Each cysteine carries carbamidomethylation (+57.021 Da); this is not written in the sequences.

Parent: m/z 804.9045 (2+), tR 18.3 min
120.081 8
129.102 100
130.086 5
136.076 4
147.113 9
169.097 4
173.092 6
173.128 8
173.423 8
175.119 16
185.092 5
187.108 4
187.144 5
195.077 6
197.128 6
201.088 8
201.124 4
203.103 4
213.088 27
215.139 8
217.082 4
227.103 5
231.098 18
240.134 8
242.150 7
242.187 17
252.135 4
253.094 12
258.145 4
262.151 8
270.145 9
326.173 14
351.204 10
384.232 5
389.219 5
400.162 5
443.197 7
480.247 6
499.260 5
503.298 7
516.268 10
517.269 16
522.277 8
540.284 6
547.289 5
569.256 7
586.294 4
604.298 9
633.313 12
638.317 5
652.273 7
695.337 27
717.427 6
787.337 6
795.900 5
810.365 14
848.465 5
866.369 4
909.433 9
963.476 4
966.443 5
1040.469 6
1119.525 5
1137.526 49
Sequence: ETIKPMVDGGTEGFK, 0.99
PTMs: none; Elemental formula: C70H113N17O24S; Calculated monoisotopic mass: 1607.7865 Da; Error: +4.9 ppm; Bond coverage: 11 of 14; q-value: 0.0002; Measured neutral mass: 1607.794 Da
Assigned peaks:
120.081 8 Imm-F
129.102 100 y1-H2O+
130.086 5 y1-NH3+
136.076 4 unknown
147.113 9 y1+
169.097 4 unknown
173.092 6 unknown
173.128 8 unknown
173.423 8 unknown
175.119 16 unknown
185.092 5 unknown
187.108 4 unknown
187.144 5 unknown
195.077 6 unknown
197.128 6 unknown
201.088 8 unknown
201.124 4 unknown
203.103 4 a2+
213.088 27 b2-H2O+
215.139 8 unknown
217.082 4 unknown
227.103 5 unknown
231.098 18 b2+
240.134 8 unknown
242.150 7 unknown
242.187 17 unknown
252.135 4 unknown
253.094 12 unknown
258.145 4 unknown
262.151 8 unknown
270.145 9 unknown
326.173 14 b3-H2O+
351.204 10 y3+
384.232 5 unknown
389.219 5 unknown
400.162 5 unknown
443.197 7 internal PMVD
480.247 6 y4+
499.260 5 unknown
503.298 7 unknown
516.268 10 unknown
517.269 16 unknown
522.277 8 unknown
540.284 6 unknown
547.289 5 unknown
569.256 7 unknown
586.294 4 unknown
604.298 9 unknown
633.313 12 y12++
638.317 5 y6+
652.273 7 unknown
695.337 27 y7+
717.427 6 unknown
787.337 6 unknown
795.900 5 p-H2O++
810.365 14 y8+
848.465 5 unknown
866.369 4 unknown
909.433 9 y9+
963.476 4 unknown
966.443 5 unknown
1040.469 6 y10+
1119.525 5 y11-H2O+
1137.526 49 y11+

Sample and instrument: Source organism: Arabidopsis thaliana. RNA polymerase V was affinity purified from an Arabidopsis thaliana T87 cell line stably expressing FLAG-tagged NRPE1 and analysed by LC-MS/MS to confirm its subunit composition, supporting a cryo-EM structure of the Pol V elongation complex bound to KTF1. A single run was acquired. Protease used: trypsin. Fragmentation: HCD; instrument: Q Exactive.